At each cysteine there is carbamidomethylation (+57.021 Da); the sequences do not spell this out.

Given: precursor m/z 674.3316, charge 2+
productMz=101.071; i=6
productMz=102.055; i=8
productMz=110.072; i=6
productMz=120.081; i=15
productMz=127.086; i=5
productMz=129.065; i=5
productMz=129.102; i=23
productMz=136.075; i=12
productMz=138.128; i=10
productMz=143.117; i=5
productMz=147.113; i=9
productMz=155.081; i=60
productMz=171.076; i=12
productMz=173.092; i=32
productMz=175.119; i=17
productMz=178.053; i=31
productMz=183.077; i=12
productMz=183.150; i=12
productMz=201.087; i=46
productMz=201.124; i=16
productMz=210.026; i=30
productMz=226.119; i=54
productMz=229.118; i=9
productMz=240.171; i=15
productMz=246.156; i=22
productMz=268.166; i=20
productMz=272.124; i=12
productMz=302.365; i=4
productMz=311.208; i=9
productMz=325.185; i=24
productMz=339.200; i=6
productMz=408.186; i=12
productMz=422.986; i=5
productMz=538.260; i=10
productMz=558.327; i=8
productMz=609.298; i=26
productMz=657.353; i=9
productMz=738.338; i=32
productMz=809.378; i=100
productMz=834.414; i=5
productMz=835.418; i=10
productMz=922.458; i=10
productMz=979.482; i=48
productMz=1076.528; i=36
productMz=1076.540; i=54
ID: EAAPGIAEAYEAR 0.99
Mods: none; Calculated mass: 1346.6466 Da; Intensity explained: 66%; Bond coverage: 10 of 12; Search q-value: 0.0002; Neutral mass: 1346.649 Da; Order not shown by the fragments: E1-A2, Y10-E11
Interpreted peaks:
productMz=101.071; i=6; ion=?
productMz=102.055; i=8; ion=a1
productMz=110.072; i=6; ion=?
productMz=120.081; i=15; ion=?
productMz=127.086; i=5; ion=internal PG-CO
productMz=129.065; i=5; ion=?
productMz=129.102; i=23; ion=?
productMz=136.075; i=12; ion=imm(Y)
productMz=138.128; i=10; ion=?
productMz=143.117; i=5; ion=?
productMz=147.113; i=9; ion=?
productMz=155.081; i=60; ion=internal PG
productMz=171.076; i=12; ion=?
productMz=173.092; i=32; ion=a2
productMz=175.119; i=17; ion=y1
productMz=178.053; i=31; ion=?
productMz=183.077; i=12; ion=b2-H2O
productMz=183.150; i=12; ion=?
productMz=201.087; i=46; ion=b2
productMz=201.124; i=16; ion=?
productMz=210.026; i=30; ion=?
productMz=226.119; i=54; ion=internal APG
productMz=229.118; i=9; ion=?
productMz=240.171; i=15; ion=?
productMz=246.156; i=22; ion=y2
productMz=268.166; i=20; ion=internal PGI
productMz=272.124; i=12; ion=b3
productMz=302.365; i=4; ion=?
productMz=311.208; i=9; ion=?
productMz=325.185; i=24; ion=?
productMz=339.200; i=6; ion=internal APGI
productMz=408.186; i=12; ion=b5-H2O
productMz=422.986; i=5; ion=?
productMz=538.260; i=10; ion=y4
productMz=558.327; i=8; ion=?
productMz=609.298; i=26; ion=y5
productMz=657.353; i=9; ion=?
productMz=738.338; i=32; ion=y6
productMz=809.378; i=100; ion=y7
productMz=834.414; i=5; ion=?
productMz=835.418; i=10; ion=?
productMz=922.458; i=10; ion=y8
productMz=979.482; i=48; ion=y9
productMz=1076.528; i=36; ion=?
productMz=1076.540; i=54; ion=y10

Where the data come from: Proteins were digested with trypsin. The measurements were made on Orbitrap Fusion. These are deconvoluted peaks, so an ion of higher charge, the precursor included, can appear at its 1+ m/z.